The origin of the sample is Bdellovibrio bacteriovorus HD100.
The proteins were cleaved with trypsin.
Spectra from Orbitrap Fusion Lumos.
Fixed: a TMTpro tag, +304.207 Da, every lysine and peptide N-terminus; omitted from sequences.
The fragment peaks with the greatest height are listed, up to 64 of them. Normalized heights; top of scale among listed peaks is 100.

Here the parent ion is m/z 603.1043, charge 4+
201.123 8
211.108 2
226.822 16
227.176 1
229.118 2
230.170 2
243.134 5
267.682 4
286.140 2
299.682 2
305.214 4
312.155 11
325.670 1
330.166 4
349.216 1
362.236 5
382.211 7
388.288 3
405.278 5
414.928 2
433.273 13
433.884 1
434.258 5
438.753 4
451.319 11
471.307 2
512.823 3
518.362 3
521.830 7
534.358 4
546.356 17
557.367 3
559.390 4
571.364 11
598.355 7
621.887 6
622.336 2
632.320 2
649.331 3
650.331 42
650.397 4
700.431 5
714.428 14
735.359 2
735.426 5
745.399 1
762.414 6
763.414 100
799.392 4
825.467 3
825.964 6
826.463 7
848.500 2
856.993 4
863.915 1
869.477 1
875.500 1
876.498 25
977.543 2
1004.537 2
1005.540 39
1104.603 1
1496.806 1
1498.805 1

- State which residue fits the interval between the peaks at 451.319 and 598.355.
  The observed gap, 147.036, agrees with the residue mass of methionine (M) with oxidation, 147.035.

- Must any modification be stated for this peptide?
  Yes, it bears oxidation on M13.

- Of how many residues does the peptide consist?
  A total of 14 residues.

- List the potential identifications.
  GKFTVTGQLGDVM[+15.9949]K
Confidence: 99%
Other possibilities: none in contention

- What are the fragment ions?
  267.682 -> y2-CH4SO++, 299.682 -> y2++, 305.214 -> intact tag, 349.216 -> y3++, 362.236 -> b1, 451.319 -> y1, 471.307 -> b3++, 512.823 -> b4-H2O++, 521.830 -> b4++, 534.358 -> y2-CH4SO, 571.364 -> b5++, 598.355 -> y2, 621.887 -> b6++, 650.397 -> b7++, 714.428 -> b8++, 856.993 -> b11++, 869.477 -> y5

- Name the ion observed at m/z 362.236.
  The peak at m/z 362.236 is the ion b1, which here means the first residue (G), charge 1+.